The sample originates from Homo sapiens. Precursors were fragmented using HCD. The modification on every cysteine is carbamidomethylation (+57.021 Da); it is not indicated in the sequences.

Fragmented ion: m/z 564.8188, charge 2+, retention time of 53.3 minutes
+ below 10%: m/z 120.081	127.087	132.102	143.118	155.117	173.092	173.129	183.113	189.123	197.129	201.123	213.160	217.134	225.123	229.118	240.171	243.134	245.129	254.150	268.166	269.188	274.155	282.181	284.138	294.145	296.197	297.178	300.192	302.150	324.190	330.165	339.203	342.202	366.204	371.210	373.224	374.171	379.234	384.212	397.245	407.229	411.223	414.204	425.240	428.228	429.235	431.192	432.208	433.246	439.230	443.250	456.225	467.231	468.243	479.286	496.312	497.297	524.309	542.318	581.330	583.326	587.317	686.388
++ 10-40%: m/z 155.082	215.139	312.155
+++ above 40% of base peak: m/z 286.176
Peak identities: 120.081: F immonium; 127.087: int GP-CO; 132.102: y_1; 155.082: int GP; 173.129: int LS-CO; 183.113: int LS-H2O; 189.123: y_2; 201.123: int LS; 213.160: int LV; 215.139: a_2; 217.134: int PF-CO; 225.123: b_2-H2O; 243.134: b_2; 245.129: int PF; 254.150: int VGP; 268.166: y_3-H2O; 282.181: int SLV-H2O; 286.176: y_3; 300.192: int SLV; 302.150: int GPF; 312.155: b_3-H2O; 330.165: b_3; 425.240: b_4-H2O; 433.246: y_4; 443.250: b_4; 524.309: b_5-H2O; 542.318: b_5; 581.330: b_6-H2O; 587.317: y_6; 686.388: y_7
Possible sequences:
  ELSLVGPFPGL 0.99
Calculated monoisotopic mass: 1127.6227 Da
Precursor mass error: +0.3 ppm
Intensity explained: 75%
Organism: Homo sapiens
Precursor neutral mass: 1127.623 Da
Order taken from the database: E1-L2, G6-P7